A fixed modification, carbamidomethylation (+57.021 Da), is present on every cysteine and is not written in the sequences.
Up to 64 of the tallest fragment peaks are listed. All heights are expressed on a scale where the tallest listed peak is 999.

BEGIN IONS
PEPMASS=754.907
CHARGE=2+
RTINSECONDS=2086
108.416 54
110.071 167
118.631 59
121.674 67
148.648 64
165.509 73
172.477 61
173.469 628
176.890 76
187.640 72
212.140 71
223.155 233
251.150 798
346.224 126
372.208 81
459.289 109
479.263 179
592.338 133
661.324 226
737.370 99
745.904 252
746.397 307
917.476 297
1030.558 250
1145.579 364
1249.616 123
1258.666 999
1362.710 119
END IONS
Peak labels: imm(H) 110.071 | a2 223.155 | b2 251.150 | b3-18 346.224 | y4 459.289 | b4 479.263 | b5 592.338 | p-18^2 745.904 | p-17^2 746.397 | y8 917.476 | y9 1030.558 | y10 1145.579 | b11 1249.616 | y11 1258.666 | b12 1362.710
Likeliest peptide: HLLDLSQNEQAIK (prob. 99%)
Mods: none
Theoretical neutral mass: 1507.7995 Da
Explained intensity: 73%
Bond coverage: 7 of 12
From protein: Fatty acid synthase subunit beta (fas1, B6K5Y1)
Taxon: Schizosaccharomyces japonicus

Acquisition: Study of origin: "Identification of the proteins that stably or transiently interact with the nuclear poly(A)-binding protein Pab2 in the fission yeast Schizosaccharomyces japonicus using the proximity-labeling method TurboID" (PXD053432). The specimen is from Schizosaccharomyces japonicus. Experimental condition: material: vegetative cells; genotype: parental strain (untagged); treatment: no bait (parental control); extract: streptavidin enrichment of biotinylated proteins. The protease here was trypsin. The peptide ions were fragmented by HCD; the mass spectrometer was Orbitrap Fusion.